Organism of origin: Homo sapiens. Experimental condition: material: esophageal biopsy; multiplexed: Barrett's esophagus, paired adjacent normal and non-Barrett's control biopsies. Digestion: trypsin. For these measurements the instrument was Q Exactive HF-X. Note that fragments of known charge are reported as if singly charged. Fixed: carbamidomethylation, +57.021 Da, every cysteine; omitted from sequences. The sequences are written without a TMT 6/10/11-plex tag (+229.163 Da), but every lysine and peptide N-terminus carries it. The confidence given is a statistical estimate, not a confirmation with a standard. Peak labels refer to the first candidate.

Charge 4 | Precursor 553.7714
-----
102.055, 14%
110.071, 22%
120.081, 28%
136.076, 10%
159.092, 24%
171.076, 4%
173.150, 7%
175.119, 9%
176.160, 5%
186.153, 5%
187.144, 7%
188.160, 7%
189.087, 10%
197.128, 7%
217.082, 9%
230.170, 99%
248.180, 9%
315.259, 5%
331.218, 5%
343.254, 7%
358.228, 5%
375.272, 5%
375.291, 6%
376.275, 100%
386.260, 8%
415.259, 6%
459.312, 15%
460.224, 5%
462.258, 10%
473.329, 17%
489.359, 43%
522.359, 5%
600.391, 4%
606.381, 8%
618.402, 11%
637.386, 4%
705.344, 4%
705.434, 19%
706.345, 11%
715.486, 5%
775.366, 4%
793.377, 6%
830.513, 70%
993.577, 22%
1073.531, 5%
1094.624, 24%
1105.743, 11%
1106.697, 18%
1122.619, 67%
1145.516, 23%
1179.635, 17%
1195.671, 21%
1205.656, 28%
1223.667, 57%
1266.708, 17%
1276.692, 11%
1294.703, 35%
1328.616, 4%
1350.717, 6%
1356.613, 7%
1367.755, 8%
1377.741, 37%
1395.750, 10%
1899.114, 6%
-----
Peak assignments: none made
Peptide candidates: no reliable match
Observed mass: 2211.056 Da